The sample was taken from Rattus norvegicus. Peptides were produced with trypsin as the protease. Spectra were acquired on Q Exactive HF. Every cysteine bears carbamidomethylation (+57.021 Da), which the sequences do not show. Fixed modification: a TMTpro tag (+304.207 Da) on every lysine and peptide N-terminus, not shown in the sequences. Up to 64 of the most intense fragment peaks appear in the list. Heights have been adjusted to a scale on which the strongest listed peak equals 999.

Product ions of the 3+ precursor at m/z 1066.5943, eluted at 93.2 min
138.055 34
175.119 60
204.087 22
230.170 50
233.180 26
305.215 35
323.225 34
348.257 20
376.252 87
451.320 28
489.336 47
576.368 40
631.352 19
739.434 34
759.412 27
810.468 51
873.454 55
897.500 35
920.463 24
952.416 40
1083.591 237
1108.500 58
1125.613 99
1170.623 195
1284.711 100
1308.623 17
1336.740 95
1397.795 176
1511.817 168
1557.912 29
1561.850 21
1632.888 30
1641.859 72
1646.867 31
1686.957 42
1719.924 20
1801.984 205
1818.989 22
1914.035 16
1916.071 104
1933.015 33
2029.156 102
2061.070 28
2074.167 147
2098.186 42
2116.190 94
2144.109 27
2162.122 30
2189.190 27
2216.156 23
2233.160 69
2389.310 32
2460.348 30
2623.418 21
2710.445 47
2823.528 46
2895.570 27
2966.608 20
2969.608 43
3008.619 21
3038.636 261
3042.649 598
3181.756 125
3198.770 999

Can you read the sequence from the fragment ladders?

Converting the precursor at m/z 1066.5943 (3+) to neutral mass gives 3196.761 Da.

With water plus a proton (19.018) as the starting point, the y ladder from the C-terminus reads:
y1 175.119: +156.101 = R
y? 631.352: +456.233 = a stretch of undetermined residues
y? 759.412: +128.060 = Q
y? 873.454: +114.042 = N
y? 1083.591: +210.137 = maybe L/I + P; order not shown
y? 1170.623: +87.032 = S
y? 1511.817: +341.194 = a stretch of undetermined residues
Delta mass, final y ion to intact peptide (MH+): 1685.95 = a stretch of undetermined residues

b fragments, read from the N-terminus, starting with one proton (1.007):
b1 376.252: +375.245 = A with the terminal +304.21
b2 489.336: +113.084 = L/I
b3 576.368: +87.032 = S
b4 739.434: +163.066 = Y
b5 810.468: +71.034 = A
b6 897.500: +87.032 = S
b8 1125.613: +228.113 = maybe D + L/I, or E + V, or M + P; order not shown
b9 1557.912: +432.299 = K(+304.21)
b10 1686.957: +129.045 = E
b11 1801.984: +115.027 = D

b 1801.984 plus y 1170.623 differs from the neutral mass plus two protons by 226.17 = maybe L/I + L/I

Putting the steps together: ALSYAS(228.113 Da)KED(226.17 Da)S(210.137 Da)NQ(456.233 Da)R. This is not a full sequence. Mass does not tell L from I, so L stands for either.

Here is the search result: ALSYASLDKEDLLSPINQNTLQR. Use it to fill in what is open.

The gap of 228.113 is LD, calculated 228.111.
The gap of 226.17 is LL, calculated 226.168.
The gap of 210.137 is PI, calculated 210.137.
The gap of 456.233 is NTLQ, calculated 456.233.
The peptide's calculated mass is 3196.759 Da.

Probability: 99%
Marked peaks:
- y1, 175.119
- cleaved tag, 305.215
- a1, 348.257
- b1, 376.252
- b2, 489.336
- b3, 576.368
- y5, 631.352
- b4, 739.434
- y6, 759.412
- b5, 810.468
- y7, 873.454
- b6, 897.500
- y9, 1083.591
- b8, 1125.613
- y10, 1170.623
- y13, 1511.817
- b9, 1557.912
- b10, 1686.957
- b11, 1801.984